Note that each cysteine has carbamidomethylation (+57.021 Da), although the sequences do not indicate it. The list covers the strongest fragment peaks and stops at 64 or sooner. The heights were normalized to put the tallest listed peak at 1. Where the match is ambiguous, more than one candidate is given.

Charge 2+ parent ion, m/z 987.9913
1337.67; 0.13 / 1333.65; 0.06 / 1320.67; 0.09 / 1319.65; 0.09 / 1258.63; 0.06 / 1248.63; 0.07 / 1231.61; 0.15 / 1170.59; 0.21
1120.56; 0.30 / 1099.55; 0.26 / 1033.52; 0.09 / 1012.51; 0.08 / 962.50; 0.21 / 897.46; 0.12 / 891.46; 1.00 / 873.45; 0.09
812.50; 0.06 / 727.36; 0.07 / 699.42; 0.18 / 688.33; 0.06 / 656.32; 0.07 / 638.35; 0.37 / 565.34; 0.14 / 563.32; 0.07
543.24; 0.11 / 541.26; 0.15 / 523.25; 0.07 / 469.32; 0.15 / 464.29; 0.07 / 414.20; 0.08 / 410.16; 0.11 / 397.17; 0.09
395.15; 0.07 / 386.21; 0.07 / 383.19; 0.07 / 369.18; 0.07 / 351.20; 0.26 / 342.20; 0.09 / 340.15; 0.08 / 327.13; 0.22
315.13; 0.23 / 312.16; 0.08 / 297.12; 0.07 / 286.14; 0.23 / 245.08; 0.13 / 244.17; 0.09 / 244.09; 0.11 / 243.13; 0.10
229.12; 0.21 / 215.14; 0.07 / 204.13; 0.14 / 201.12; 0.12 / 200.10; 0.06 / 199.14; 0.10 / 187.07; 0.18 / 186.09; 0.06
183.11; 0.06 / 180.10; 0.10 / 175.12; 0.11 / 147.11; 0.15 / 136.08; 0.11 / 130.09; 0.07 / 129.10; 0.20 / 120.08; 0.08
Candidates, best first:
#1 AGGEVELAQSAAPGGDTIFGK (prob. 99%)
Mods: none; Calculated monoisotopic mass: 1973.9694 Da; Error: -0.7 ppm; Intensity explained: 63%; Species: Spodoptera frugiperda
Fragment matches: {"y9": 891.46, "y12": 1120.56, "y3": 351.20, "b4": 315.13, "GEV internal": 286.14, "PGGD internal": 327.13, "y10": 962.50, "EV internal": 229.12, "y1-H2O": 129.10, "GE internal": 187.07, "y1": 147.11, "PGGDTI internal": 541.26, "y13-NH3": 1231.61, "y2": 204.13, "y5": 565.34, "EV-CO internal": 201.12, "GGE internal": 244.09, "b6": 543.24, "EL internal": 243.13, "y9-H2O": 873.45, "VEL internal": 342.20, "y11": 1033.52, "y14": 1319.65, "imm(F)": 120.08, "b5": 414.20, "TI internal": 215.14, "y13": 1248.63, "y1-NH3": 130.09, "b7": 656.32, "y4": 464.29, "a5": 386.21, "b4-H2O": 297.12, "b8": 727.36, "b3": 186.09, "AQ internal": 200.10}

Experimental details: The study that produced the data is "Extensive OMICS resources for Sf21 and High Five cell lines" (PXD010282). Species listed for the study: Spodoptera frugiperda and Trichoplusia ni. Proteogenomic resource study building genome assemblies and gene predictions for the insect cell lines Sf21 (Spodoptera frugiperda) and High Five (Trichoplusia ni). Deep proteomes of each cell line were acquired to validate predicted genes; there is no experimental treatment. The sample: strain: Sf21; material: cells; extract: tryptic peptides, high pH reversed-phase prefractionated; method: MaxQuant Andromeda peak list, HCD FTMS. Digest: trypsin. Charge deconvolution was applied to those fragments whose charge was readable.